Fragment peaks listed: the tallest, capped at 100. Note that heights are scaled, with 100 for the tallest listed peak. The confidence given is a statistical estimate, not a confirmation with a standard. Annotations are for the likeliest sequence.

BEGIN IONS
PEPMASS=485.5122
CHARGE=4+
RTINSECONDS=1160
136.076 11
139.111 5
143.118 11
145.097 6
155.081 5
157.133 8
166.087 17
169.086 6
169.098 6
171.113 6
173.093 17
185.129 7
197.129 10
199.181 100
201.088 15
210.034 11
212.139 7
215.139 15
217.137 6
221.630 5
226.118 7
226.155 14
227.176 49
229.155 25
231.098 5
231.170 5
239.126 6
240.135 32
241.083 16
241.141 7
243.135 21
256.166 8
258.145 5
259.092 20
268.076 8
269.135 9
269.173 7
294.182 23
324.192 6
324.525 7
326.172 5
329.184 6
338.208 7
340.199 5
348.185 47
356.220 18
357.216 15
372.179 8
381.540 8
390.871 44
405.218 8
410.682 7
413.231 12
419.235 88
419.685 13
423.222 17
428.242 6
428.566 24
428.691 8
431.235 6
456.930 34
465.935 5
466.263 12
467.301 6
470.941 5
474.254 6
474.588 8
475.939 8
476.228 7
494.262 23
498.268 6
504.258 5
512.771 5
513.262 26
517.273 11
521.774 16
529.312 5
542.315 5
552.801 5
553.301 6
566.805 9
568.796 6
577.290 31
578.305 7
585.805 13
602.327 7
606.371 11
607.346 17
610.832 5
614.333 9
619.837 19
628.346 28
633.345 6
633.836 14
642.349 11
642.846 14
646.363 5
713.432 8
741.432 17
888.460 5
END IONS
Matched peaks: 294.182 is y2; 494.262 is y4; 166.087 is y1; 607.346 is y5; 423.222 is y3; 517.273 is b9^2+; 566.805 is b10^2+; 405.218 is y3-H2O; 602.327 is b11^2+; 212.139 is b2-CH4SO; 431.235 is b7^2+
First choice: M(+15.99)KKEEKATAVAELAEKF - 90%
Calculated mass: 1938.0132 Da
Precursor error: +3.3 ppm
Bonds covered: 9 of 16
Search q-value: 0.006
Organism: Nitrospira moscoviensis
Residues the ladder does not order: M1-A7, T8-A9

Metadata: Sampled organism(s): Nitrospira moscoviensis. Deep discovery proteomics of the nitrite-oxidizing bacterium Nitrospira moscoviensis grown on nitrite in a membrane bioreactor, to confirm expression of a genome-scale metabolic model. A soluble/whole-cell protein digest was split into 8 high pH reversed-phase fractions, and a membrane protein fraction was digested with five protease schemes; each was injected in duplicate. Sample details: strain: M-1; genome: NZ_CP011801.1; material: cells; medium: NOB mineral salts medium with nitrite; setting: membrane bioreactor, steady state; extract: membrane protein fraction (DDM solubilised). enzyme=chymotrypsin. Spectra were acquired on Q Exactive.